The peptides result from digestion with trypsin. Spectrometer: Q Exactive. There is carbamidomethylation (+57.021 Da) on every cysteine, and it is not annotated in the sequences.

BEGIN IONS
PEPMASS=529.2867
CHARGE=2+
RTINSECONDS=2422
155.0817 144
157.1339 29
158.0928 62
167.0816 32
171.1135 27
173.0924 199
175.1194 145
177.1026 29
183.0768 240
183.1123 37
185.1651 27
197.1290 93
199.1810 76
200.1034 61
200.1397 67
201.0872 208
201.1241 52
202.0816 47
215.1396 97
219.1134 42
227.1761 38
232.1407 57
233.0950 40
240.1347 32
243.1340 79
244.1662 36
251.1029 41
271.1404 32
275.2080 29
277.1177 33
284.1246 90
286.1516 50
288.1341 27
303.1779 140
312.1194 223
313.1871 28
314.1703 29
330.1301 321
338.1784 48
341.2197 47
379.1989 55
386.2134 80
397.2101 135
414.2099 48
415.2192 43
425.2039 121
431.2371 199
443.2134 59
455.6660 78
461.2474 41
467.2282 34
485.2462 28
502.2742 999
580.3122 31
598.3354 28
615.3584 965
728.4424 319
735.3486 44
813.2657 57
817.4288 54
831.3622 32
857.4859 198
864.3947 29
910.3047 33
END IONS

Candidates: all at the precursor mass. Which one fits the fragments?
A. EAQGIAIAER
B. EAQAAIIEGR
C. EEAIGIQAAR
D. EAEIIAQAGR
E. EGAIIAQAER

EAEIIAQAGR (D). Matching b and y ions: 3 for A, 4 for B, 5 for C, 11 for D and 1 for E.

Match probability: 99%
Assigned peaks: 158.0928 (y1-NH3), 173.0924 (a2), 175.1194 (y1), 183.0768 (b2-H2O), 199.1810 (int(II-CO)), 200.1034 (int(AQ)), 201.0872 (b2), 215.1396 (int(EI-CO)), 227.1761 (int(II)), 232.1407 (y2), 243.1340 (int(EI)), 271.1404 (int(AQA)), 286.1516 (y3-NH3), 303.1779 (y3), 312.1194 (b3-H2O), 313.1871 (int(IAQ)), 314.1703 (int(AEI)), 330.1301 (b3), 414.2099 (y4-NH3), 415.2192 (a4), 425.2039 (b4-H2O), 431.2371 (y4), 443.2134 (b4), 485.2462 (y5-NH3), 502.2742 (y5), 598.3354 (y6-NH3), 615.3584 (y6), 728.4424 (y7), 857.4859 (y8)